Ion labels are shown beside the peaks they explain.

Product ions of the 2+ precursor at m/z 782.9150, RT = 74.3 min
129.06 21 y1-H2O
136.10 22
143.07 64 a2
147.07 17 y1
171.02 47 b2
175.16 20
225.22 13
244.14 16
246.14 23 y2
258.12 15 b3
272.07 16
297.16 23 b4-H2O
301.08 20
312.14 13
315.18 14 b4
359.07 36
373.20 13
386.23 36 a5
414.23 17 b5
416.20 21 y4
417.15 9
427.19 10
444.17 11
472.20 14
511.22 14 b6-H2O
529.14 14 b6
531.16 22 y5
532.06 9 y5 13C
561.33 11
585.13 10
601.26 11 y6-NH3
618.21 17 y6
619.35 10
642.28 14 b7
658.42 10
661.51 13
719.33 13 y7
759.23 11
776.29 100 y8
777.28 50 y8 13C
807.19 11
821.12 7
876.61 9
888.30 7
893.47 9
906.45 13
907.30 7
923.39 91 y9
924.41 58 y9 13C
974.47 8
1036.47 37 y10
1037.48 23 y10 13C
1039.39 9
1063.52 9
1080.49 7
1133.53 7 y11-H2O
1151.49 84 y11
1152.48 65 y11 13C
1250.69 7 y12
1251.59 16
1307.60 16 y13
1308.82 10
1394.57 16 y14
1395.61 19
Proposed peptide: GISGVDLFGTSDAVVK
Conf.: very high, 99%
Mods: none; Cleavages seen: 13 of 15; Stretches of unproven order: G1-I2, A13-V14

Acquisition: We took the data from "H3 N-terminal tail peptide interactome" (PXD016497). The sample originates from Xenopus laevis. Conditions of this sample: material: egg extract; extract: biotinylated H3.3 N-terminal tail peptide pull-down, streptavidin beads. The sample was digested using trypsin. Precursors were fragmented using HCD; instrument: Orbitrap Fusion. Fragments were measured at unit resolution, so match them within 0.5 m/z.